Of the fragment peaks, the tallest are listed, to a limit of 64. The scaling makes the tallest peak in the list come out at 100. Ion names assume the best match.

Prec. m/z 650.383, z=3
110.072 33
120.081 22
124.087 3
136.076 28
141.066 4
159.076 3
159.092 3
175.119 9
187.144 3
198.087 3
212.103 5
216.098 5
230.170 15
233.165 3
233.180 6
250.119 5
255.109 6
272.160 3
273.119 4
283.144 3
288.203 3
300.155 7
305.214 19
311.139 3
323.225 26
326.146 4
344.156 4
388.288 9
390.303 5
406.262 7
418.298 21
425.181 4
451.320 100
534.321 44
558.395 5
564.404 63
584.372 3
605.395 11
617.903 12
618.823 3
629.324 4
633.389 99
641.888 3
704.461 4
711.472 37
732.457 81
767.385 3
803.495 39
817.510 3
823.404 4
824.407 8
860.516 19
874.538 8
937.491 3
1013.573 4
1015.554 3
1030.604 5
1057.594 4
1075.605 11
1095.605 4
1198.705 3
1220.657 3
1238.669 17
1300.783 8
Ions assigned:
y1: 451.320
y2: 564.404
y3: 711.472
y4: 874.538
b1: 406.262
b2: 534.321
b3: 633.389
b4: 732.457
b5: 803.495
b6: 860.516
b8: 1075.605
b9: 1238.669
b8-H2O: 1057.594
b9-H2O: 1220.657
a3: 605.395
a4: 704.461
GT-H2O internal: 141.066
GT internal: 159.076
TN-H2O internal: 198.087
TN internal: 216.098
GTN-H2O internal: 255.109
GTN internal: 273.119
YF-CO internal: 283.144
YF internal: 311.139
AGTN internal: 344.156
NYF internal: 425.181
immonium F: 120.081
immonium Y: 136.076
intact tag: 305.214
Possible identities:
#1 [TMTpro]-TQVVAGTNYFIK[TMTpro] - 0.99
Modified residues: a TMTpro tag on the N-terminus and a TMTpro tag on K12 | Intensity explained: 73% | Backbone bonds with an ion: 10 of 11 | Measured neutral mass: 1948.127 Da | Order taken from the database: T7-N8

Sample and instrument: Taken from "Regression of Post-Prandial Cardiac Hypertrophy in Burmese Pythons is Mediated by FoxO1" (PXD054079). Sample: Python bivittatus. Recorded for this sample: material: heart ventricle tissue; mixed: pooled feeding timepoints (TMT multiplex). Enzyme: trypsin. What were the spectra measured on? Q Exactive HF-X. Multiply charged fragments may be listed at their singly charged m/z, since the data were charge-deconvoluted.